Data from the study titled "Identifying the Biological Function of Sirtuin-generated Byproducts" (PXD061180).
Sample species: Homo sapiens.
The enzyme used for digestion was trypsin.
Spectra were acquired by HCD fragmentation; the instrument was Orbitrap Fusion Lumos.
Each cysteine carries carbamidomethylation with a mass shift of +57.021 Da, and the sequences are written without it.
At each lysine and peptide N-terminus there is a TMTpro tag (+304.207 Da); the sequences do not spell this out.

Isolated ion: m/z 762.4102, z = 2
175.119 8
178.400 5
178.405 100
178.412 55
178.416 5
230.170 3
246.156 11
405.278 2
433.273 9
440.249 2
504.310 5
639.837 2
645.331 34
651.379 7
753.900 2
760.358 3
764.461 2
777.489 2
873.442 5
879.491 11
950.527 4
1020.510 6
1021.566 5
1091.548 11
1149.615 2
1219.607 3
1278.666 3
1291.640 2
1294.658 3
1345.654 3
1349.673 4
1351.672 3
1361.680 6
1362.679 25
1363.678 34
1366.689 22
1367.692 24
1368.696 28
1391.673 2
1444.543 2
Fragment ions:
y1 +R: 175.119
y2 +A: 246.156
y6: 645.331
y7 +D: 760.358
y8 +I: 873.442
y9 +F: 1020.510
y10 +A: 1091.548
b1 +Q: 433.273
b2 +A: 504.310
b3 +F: 651.379
b4 +I: 764.461
b5 +D: 879.491
b6 +A: 950.527
b7 +A: 1021.566
b8 +Q: 1149.615
b9 +E: 1278.666
a1: 405.278
precursor-NH3++: 753.900
ID: QAFIDAAQEAR (0.99)
Mods: only the fixed ones | Chemical formula: C60[13C]7H107N17[15N]2O21 | Explained intensity: 28% | Organism: Homo sapiens | Order not shown by the fragments: none